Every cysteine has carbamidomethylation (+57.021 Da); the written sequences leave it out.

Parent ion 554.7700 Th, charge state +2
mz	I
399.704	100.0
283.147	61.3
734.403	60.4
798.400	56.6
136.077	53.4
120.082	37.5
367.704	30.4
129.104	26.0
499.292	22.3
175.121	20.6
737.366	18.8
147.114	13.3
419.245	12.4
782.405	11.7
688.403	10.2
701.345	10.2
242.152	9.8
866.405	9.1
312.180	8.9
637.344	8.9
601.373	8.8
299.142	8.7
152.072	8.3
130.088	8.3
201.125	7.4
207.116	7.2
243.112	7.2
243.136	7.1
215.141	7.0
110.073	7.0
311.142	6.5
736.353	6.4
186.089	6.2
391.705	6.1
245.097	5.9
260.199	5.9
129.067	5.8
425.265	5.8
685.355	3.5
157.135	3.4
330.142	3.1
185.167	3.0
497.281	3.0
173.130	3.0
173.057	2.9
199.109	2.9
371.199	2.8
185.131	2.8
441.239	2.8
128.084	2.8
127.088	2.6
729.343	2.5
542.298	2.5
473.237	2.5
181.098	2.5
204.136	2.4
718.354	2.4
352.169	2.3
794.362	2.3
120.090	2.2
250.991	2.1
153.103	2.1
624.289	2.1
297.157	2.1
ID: YFPM(+15.99)ELHR
Estimated confidence: high
Lower-ranked matches: none
Mods: oxidation on M4 | Elemental formula: C51H73N13O13S | Neutral mass: 1107.525 Da
Marked peaks: 110.073: Imm-H, 120.082: Imm-F, 136.077: Imm-Y, 175.121: y1, 215.141: int. EL-CO, 243.136: int. EL, 245.097: int. PM(+15.99), 283.147: a2, 311.142: b2, 312.180: y2, 367.704: y6-CH4SO(2+), 399.704: y6(2+), 425.265: y3, 441.239: y7-CH4SO(2+), 473.237: y7(2+), 624.289: int. PM(+15.99)ELH, 637.344: y5-CH4SO, 701.345: y5, 734.403: y6-CH4SO, 798.400: y6

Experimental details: Sampled organism(s): Homo sapiens. Fragmentation | HCD.